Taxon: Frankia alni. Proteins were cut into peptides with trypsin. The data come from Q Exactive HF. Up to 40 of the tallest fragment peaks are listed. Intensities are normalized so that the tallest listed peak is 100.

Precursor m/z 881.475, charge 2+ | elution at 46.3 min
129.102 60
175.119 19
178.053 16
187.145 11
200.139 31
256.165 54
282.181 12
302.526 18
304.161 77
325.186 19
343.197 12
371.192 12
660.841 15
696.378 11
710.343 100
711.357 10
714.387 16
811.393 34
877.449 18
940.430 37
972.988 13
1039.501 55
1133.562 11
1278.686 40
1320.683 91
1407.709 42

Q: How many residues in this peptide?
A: 17 residues in total.

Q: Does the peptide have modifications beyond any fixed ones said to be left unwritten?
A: None to report.

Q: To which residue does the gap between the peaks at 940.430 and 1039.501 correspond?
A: The difference is 99.071, which corresponds to valine (V), residue mass 99.068.

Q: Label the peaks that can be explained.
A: y1 +R (175.119), y2 +E (304.161), y6 (710.343), y7 +T (811.393), y8 +E (940.430), y9 +V (1039.501), y12 +PAL (1320.683), y12^2+ (660.841), y13 +S (1407.709), b3 +VGV (256.165), a2 (129.102), int PAL (282.181), int GVVS (343.197)

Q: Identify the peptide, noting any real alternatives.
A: {"VGVVSPALVETPPPDER": 0.99}

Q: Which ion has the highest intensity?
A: The annotation at m/z 710.343 is y6, which stands for the last 6 residues (PPPDER), charge 1+.

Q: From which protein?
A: ABC transporter ATP-binding protein (FRAAL5692, Q0RDZ2), residues 102 to 118.

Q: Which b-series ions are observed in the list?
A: b3.